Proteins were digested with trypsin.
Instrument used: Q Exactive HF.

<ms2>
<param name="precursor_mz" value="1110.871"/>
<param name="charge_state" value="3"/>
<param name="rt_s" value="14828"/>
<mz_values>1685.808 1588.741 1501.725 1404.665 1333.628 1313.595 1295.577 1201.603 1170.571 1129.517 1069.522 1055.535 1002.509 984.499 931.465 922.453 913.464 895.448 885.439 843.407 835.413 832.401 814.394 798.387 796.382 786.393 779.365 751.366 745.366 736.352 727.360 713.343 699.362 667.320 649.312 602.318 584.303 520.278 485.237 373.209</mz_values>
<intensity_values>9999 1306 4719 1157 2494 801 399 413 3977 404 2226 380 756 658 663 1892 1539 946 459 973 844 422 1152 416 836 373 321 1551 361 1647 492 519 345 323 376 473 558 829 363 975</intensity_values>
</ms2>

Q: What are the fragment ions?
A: 373.209 -> y3 | 520.278 -> y4 | 649.312 -> y5 | 736.352 -> y6 | 835.413 -> y7 | 922.453 -> y8 | 1069.522 -> y9 | 1170.571 -> y10 | 1333.628 -> y11 | 667.320 -> y11++ | 1404.665 -> y12 | 1501.725 -> y13 | 751.366 -> y13++ | 1588.741 -> y14 | 1685.808 -> y15 | 843.407 -> y15++ | 1129.517 -> y20++ | 602.318 -> b6 | 832.401 -> b8 | 931.465 -> b9 | 1002.509 -> b10 | 1201.603 -> b12 | 485.237 -> b5-H2O | 584.303 -> b6-H2O | 713.343 -> b7-H2O | 814.394 -> b8-H2O | 913.464 -> b9-H2O | 984.499 -> b10-H2O | 1055.535 -> b11-H2O

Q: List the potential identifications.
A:
1) SVTSQVETVAAQVSEEPSPAYTFSVSEFPEK (0.99)

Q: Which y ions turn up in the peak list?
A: y3, y4, y5, y6, y7, y8, y9, y10, y11, y12, y13, y14, y15 and y20.